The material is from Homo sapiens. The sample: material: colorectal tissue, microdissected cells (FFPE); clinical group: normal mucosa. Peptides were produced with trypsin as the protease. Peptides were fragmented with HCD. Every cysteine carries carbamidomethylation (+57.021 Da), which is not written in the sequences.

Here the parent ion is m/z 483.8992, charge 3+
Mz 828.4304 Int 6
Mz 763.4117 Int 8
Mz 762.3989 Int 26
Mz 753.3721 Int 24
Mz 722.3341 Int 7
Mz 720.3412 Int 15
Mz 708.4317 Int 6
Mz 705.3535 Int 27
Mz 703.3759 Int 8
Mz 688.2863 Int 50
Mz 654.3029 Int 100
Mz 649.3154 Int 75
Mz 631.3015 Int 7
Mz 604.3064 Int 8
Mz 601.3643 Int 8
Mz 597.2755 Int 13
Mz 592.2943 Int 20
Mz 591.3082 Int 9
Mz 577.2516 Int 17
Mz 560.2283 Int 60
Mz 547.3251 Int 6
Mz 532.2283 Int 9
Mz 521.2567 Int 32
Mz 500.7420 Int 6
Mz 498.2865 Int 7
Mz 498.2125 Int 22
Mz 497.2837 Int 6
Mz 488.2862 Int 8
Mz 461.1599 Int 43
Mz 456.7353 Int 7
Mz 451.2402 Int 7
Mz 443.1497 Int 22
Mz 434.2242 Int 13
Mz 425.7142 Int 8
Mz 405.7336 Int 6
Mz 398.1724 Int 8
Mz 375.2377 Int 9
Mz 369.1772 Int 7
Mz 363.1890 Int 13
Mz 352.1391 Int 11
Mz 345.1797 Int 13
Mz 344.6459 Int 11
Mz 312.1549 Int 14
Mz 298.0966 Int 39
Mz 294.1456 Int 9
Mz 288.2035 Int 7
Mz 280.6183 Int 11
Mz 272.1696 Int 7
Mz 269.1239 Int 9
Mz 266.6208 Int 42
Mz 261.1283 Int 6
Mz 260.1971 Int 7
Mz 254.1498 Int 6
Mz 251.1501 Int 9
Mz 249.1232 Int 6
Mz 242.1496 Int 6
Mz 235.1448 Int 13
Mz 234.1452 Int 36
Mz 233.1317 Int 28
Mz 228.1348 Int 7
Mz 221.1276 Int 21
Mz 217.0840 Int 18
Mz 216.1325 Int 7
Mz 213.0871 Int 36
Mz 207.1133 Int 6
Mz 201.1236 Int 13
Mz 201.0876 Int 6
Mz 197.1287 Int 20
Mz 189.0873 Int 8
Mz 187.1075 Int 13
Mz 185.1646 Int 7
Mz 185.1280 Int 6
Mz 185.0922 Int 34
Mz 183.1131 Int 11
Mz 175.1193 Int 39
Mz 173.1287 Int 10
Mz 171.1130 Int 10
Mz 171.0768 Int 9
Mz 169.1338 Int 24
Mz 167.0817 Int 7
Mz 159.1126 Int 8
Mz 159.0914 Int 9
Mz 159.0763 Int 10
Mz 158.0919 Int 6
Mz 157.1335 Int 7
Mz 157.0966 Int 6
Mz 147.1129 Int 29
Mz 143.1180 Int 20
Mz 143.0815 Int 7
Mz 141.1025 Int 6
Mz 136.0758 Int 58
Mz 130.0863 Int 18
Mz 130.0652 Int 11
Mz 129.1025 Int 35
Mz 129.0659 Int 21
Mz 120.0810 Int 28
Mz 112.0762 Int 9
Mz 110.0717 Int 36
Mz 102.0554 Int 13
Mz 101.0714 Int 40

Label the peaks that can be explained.
m/z 147.1129: y1
m/z 234.1452: y2
m/z 363.1890: y3
m/z 434.2242: y4
m/z 521.2567: y5
m/z 261.1283: y5^2
m/z 592.2943: y6
m/z 649.3154: y7
m/z 762.3989: y8
m/z 298.0966: b2
m/z 461.1599: b3
m/z 560.2283: b4
m/z 280.6183: b4^2
m/z 688.2863: b5
m/z 344.6459: b5^2
m/z 129.1025: y1-H2O
m/z 130.0863: y1-NH3
m/z 216.1325: y2-H2O
m/z 345.1797: y3-H2O
m/z 631.3015: y7-H2O
m/z 443.1497: b3-H2O
m/z 242.1496: int LGA
m/z 101.0714: Imm-Q
m/z 102.0554: Imm-E
m/z 110.0717: Imm-H
m/z 136.0758: Imm-Y

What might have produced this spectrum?
HCYVQLGASAESK (prob. 0.99)